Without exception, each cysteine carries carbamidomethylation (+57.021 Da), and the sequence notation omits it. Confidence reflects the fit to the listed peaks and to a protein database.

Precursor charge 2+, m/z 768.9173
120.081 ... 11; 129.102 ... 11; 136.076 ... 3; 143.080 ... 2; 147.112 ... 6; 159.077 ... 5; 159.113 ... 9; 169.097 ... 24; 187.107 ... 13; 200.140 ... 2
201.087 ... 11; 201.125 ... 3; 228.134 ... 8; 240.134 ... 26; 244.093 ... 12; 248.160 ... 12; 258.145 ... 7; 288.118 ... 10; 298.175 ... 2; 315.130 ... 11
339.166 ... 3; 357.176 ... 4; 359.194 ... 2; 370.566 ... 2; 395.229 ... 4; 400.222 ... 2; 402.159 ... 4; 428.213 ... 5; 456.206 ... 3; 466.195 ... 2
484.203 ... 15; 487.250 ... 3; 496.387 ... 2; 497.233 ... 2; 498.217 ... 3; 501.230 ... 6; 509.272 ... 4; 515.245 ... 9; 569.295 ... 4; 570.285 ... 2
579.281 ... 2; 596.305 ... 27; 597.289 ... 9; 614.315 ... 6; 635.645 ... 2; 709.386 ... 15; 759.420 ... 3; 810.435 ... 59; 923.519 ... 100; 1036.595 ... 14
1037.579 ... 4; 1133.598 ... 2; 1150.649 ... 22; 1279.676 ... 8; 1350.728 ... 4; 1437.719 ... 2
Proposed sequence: VSAENIITLSNFTK (prob. 0.99)
Modifications: none; Monoisotopic mass: 1535.8195 Da; Mass error: +0.3 ppm; Backbone bonds with an ion: 12 of 13; Organism: Nitrososphaera viennensis; Measured neutral mass: 1535.820 Da; Residues the ladder does not order: V1-S2
Ions assigned:
120.081: Imm-F
129.102: y1-H2O
147.112: y1
159.077: SA internal
159.113: a2
169.097: b2-H2O
187.107: b2
200.140: NI-CO internal
201.087: AE internal
201.125: LS internal
228.134: NI internal
240.134: b3-H2O
244.093: EN internal
248.160: y2
258.145: b3
288.118: SAE internal
315.130: AEN internal
339.166: ENI-H2O internal
357.176: ENI internal
395.229: y3
402.159: SAEN internal
428.213: AENI internal
484.203: b5-NH3
501.230: b5
509.272: y4
579.281: y5-NH3
596.305: y5
597.289: b6-NH3
614.315: b6
709.386: y6
810.435: y7
923.519: y8
1036.595: y9
1150.649: y10
1279.676: y11
1350.728: y12

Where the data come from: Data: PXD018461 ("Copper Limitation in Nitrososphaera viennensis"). Sample organism: Nitrososphaera viennensis EN76. Experimental condition: strain: EN76; material: cells; treatment: copper limitation (TETA chelator); time: 13 days; extract: TRIzol protein extract. Enzymatic digestion was performed using trypsin. The mass spectrometer was Q Exactive Plus. Fragment peaks have been charge-reduced to 1+ wherever their charge could be determined.